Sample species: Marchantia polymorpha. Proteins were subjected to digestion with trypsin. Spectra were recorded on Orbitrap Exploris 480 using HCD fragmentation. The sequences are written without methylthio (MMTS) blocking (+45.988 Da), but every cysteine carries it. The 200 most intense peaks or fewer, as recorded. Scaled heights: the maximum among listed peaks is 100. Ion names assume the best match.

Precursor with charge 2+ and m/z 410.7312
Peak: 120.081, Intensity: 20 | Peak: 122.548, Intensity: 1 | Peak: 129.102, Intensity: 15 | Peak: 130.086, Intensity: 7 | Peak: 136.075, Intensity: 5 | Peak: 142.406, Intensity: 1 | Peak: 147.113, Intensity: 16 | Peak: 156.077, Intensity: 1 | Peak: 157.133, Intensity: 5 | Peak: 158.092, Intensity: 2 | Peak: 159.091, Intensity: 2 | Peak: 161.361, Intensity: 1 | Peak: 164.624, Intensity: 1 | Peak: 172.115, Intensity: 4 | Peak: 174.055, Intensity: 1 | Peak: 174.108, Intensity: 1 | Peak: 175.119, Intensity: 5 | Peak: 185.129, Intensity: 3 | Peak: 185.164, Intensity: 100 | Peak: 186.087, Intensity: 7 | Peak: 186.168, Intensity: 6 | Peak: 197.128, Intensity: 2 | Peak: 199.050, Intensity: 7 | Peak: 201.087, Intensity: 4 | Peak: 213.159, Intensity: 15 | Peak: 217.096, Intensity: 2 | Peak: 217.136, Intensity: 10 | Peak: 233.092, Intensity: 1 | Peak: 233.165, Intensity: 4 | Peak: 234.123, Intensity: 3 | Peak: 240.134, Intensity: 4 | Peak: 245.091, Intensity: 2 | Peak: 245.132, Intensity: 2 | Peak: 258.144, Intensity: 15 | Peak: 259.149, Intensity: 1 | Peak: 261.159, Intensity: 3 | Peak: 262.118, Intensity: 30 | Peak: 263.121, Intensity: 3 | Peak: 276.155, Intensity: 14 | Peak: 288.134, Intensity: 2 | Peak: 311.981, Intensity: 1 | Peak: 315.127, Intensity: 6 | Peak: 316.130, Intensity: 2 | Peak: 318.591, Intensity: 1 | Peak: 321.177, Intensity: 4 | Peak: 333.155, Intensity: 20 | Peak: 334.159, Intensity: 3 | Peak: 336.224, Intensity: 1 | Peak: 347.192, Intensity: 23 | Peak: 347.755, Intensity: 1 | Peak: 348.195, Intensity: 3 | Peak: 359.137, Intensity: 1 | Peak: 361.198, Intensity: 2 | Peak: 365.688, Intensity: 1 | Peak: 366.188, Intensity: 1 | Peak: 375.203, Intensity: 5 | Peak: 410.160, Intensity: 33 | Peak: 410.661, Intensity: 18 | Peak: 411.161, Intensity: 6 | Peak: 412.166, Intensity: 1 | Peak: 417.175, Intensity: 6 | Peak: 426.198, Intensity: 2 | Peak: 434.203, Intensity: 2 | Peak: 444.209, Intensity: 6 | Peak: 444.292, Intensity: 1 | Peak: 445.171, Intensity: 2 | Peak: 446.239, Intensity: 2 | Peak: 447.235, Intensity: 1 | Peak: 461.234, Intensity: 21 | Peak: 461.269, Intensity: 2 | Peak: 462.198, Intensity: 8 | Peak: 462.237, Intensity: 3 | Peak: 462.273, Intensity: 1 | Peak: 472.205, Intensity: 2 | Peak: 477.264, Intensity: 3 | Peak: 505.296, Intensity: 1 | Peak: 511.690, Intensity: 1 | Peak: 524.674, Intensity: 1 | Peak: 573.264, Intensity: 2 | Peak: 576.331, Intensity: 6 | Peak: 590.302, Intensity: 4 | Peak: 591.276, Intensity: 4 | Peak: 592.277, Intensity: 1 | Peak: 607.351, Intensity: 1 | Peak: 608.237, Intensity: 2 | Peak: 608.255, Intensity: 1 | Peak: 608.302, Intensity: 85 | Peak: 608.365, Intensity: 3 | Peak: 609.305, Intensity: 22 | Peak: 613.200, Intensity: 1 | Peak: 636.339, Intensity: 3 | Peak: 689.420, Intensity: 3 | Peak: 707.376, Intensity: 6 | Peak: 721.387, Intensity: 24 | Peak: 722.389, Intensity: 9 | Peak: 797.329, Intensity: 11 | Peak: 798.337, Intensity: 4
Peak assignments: 120.081 imm(F); 129.102 y1-H2O; 130.086 y1-NH3; 147.113 y1; 158.092 internal NA-CO; 185.164 a2; 186.087 internal NA; 186.168 a2 M+1; 201.087 internal AE; 213.159 b2; 233.165 internal IF-CO; 234.123 internal FN-CO; 258.144 y2-H2O; 259.149 y2-H2O M+1; 261.159 internal IF; 262.118 internal FN; 263.121 internal FN M+1; 276.155 y2; 315.127 internal NAE; 316.130 internal NAE M+1; 333.155 internal FNA; 334.159 internal FNA M+1; 347.192 y3; 348.195 y3 M+1; 361.198 y6 2+; 375.203 internal IFN; 444.209 y4-NH3; 446.239 internal IFNA; 461.234 y4; 462.198 internal FNAE; 462.237 y4 M+1; 591.276 y5-NH3; 592.277 y5-NH3 M+1; 608.302 y5; 609.305 y5 M+1; 721.387 y6; 722.389 y6 M+1
Possible peptides:
  VIFNAEK [very high]
Formula: C38H61N9O11 | Precursor error: -1.5 ppm | Backbone bonds with an ion: 6 of 6 | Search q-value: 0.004 | Precursor neutral mass: 819.448 Da